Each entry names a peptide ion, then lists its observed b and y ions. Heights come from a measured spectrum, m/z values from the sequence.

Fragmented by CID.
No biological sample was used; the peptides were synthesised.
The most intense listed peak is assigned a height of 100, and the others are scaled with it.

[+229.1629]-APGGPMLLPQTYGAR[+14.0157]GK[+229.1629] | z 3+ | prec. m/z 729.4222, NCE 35
301.207	13	b(1)
302.211	1	y(3)^2+
376.276	3	y(1)
433.297	3	y(2)
455.282	2	b(3)
498.295	1	y(7)^2+
512.303	5	b(4)
562.325	1	y(8)^2+
603.414	1	y(3)
610.851	19	y(9)^2+
667.393	8	y(10)^2+
674.451	1	y(4)
723.935	2	y(11)^2+
740.396	5	b(6)
789.455	1	y(12)^2+
837.982	8	y(13)^2+
853.480	6	b(7)
866.492	6	y(14)^2+
877.485	2	b(15)^2+
894.536	5	y(6)
905.995	2	b(16)^2+
943.530	100	y(16)^2+
966.564	10	b(8)
995.584	2	y(7)
1220.695	16	y(9)
1333.779	2	y(10)

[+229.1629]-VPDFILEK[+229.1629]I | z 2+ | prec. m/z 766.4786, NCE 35
329.239	46	b(1)
489.360	16	y(2)
541.318	45	b(3)
602.363	3	y(8)^2+
618.402	10	y(3)
688.387	9	b(4)
700.931	28	b(8)^2+
731.486	14	y(4)
801.471	6	b(5)
844.570	6	y(5)
914.555	4	b(6)
991.639	46	y(6)
1043.597	9	b(7)
1106.666	2	y(7)
1203.719	100	y(8)

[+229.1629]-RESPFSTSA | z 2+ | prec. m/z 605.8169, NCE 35
177.087	3	y(2)
278.135	2	y(3)
350.203	2	b(4)^2+
365.167	1	y(4)
386.271	14	b(1)
423.737	18	b(5)^2+
467.253	29	b(6)^2+
512.235	5	y(5)
515.314	17	b(2)
517.777	38	b(7)^2+
561.293	100	b(8)^2+
696.320	13	y(7)
699.399	1	b(4)
846.467	15	b(5)
933.499	10	b(6)
1034.547	7	b(7)

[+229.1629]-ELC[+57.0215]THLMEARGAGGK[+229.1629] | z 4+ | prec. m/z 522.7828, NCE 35
359.213	3	b(1)
376.276	4	y(1)
387.743	2	y(6)^2+
423.261	40	y(7)^2+
433.297	2	y(2)
435.721	42	b(5)^2+
452.585	17	y(11)^3+
472.297	5	b(2)
486.268	5	y(12)^3+
487.783	12	y(8)^2+
490.319	10	y(3)
490.918	7	b(10)^3+
492.263	21	b(6)^2+
509.925	4	b(11)^3+
533.604	1	b(12)^3+
539.611	1	y(13)^3+
553.303	60	y(9)^2+
557.783	6	b(7)^2+
561.356	2	y(4)
571.619	2	b(14)^3+
577.306	5	y(14)^3+
609.845	100	y(10)^2+
618.377	6	y(5)
622.304	17	b(8)^2+
632.328	8	b(3)
657.823	2	b(9)^2+
678.374	14	y(11)^2+
728.898	4	y(12)^2+
733.375	17	b(4)
735.873	3	b(10)^2+
808.914	1	y(13)^2+
870.434	3	b(5)

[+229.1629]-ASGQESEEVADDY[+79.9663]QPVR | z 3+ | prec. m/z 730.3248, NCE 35
301.207	3	b(1)
371.240	57	y(3)
388.239	2	b(2)
429.181	3	y(6)^2+
445.261	5	b(3)
486.695	8	y(7)^2+
499.299	21	y(4)
522.213	8	y(8)^2+
571.748	10	y(9)^2+
573.319	100	b(4)
636.269	9	y(10)^2+
700.790	18	y(11)^2+
702.362	46	b(5)
742.328	26	y(5)
744.306	4	y(12)^2+
789.394	14	b(6)
808.827	2	y(13)^2+
857.355	33	y(6)
872.857	1	y(14)^2+
901.367	20	y(15)^2+
918.437	21	b(7)
944.883	3	y(16)^2+
972.382	79	y(7)
1043.419	56	y(8)
1047.479	50	b(8)
1142.488	6	y(9)
1146.548	32	b(9)
1217.585	17	b(10)
1271.530	1	y(10)
1332.612	7	b(11)
1447.639	2	b(12)
1690.668	1	b(13)
1801.728	1	y(15)
1818.727	3	b(14)

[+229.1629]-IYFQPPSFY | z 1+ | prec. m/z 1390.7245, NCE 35
506.318	10	b(2)
513.234	1	y(4)
610.287	32	y(5)
653.386	19	b(3)
738.346	1	y(6)
781.445	100	b(4)
878.497	5	b(5)
1048.477	2	y(8)
1062.582	6	b(7)
1209.651	21	b(8)

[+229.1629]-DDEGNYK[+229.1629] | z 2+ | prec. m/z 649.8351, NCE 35
345.197	43	b(1)
376.276	26	y(1)
460.224	100	b(2)
477.740	4	y(6)^2+
539.339	25	y(2)
589.267	39	b(3)
710.403	52	y(4)
760.331	19	b(5)
839.446	87	y(5)
923.394	16	b(6)
954.473	43	y(6)

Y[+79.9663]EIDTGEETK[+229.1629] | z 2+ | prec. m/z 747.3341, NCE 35
373.080	49	b(2)
376.276	72	y(1)
396.719	2	y(5)^2+
447.243	21	y(6)^2+
477.323	48	y(2)
486.164	31	b(3)
504.756	13	y(7)^2+
561.298	31	y(8)^2+
601.191	62	b(4)
606.366	66	y(3)
625.819	14	y(9)^2+
702.238	89	b(5)
735.409	28	y(4)
759.260	9	b(6)
792.430	100	y(5)
888.302	26	b(7)
893.478	80	y(6)
1008.505	68	y(7)
1017.345	20	b(8)
1118.393	27	b(9)
1121.589	13	y(8)
1250.631	4	y(9)

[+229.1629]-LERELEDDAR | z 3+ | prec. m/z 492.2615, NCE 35
175.119	2	y(1)
246.156	45	y(2)
314.703	2	b(3)^2+
361.183	3	y(3)
379.224	1	b(4)^2+
472.297	2	b(2)
476.210	1	y(4)
500.287	2	b(6)^2+
557.801	7	b(7)^2+
605.253	1	y(5)
615.314	100	b(8)^2+
650.833	2	b(9)^2+

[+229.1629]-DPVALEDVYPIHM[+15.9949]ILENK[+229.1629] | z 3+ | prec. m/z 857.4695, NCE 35
345.197	42	b(1)
376.276	42	y(1)
490.319	42	y(2)
541.318	17	b(3)
565.315	67	y(7)^2+
612.355	33	b(4)
619.361	58	y(3)
670.384	83	y(9)^2+
725.440	33	b(5)
732.445	75	y(4)
751.916	33	y(10)^2+
789.922	83	b(12)^2+
801.450	75	y(11)^2+
845.529	50	y(5)
863.440	25	b(13)^2+
919.982	50	b(14)^2+
969.509	100	b(7)
976.524	33	b(15)^2+
992.565	42	y(6)
1015.545	8	y(15)^2+
1041.045	25	b(16)^2+
1065.079	17	y(16)^2+
1068.578	50	b(8)
1098.066	33	b(17)^2+
1113.606	42	y(17)^2+
1129.624	25	y(7)
1231.641	100	b(9)
1242.708	8	y(8)
1339.760	33	y(9)
1441.778	33	b(11)